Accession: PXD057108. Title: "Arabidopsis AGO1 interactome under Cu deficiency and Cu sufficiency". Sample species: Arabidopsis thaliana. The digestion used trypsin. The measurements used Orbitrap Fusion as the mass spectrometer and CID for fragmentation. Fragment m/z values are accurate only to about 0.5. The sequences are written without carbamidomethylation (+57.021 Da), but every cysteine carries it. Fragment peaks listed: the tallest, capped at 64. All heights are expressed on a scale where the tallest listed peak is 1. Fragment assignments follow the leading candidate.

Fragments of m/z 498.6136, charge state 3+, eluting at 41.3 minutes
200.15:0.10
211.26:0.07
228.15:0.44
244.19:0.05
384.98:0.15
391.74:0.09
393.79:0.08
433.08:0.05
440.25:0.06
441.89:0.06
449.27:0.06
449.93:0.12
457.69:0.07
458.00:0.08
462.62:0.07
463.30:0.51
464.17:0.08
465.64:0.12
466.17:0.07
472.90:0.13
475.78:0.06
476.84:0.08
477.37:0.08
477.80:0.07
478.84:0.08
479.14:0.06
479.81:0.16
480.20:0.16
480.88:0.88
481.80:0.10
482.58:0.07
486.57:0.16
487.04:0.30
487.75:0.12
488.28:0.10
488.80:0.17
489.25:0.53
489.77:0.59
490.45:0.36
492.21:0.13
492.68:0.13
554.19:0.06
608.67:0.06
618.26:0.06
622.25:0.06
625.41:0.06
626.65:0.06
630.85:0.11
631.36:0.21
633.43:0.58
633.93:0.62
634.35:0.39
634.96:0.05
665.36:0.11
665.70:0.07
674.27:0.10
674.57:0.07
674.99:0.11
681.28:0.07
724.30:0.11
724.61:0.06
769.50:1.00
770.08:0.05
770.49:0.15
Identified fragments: 681.28 -> y6 | 391.74 -> y7(2+) | 449.27 -> y8(2+) | 489.25 -> b8(2+) | 631.36 -> b11(2+) | 674.27 -> b12(2+) | 479.81 -> b8-H2O(2+) | 665.36 -> b12-H2O(2+) | 492.68 -> parent-H2O(3+)
Suggested sequence: LKELIDTYKGVSQ (strong, 90%)
Mods: none
Formula: C67H112N16O22
Theoretical neutral mass: 1492.8137 Da
Precursor error: +3.5 ppm
Share of listed intensity explained: 13%
Bond coverage: 6 of 12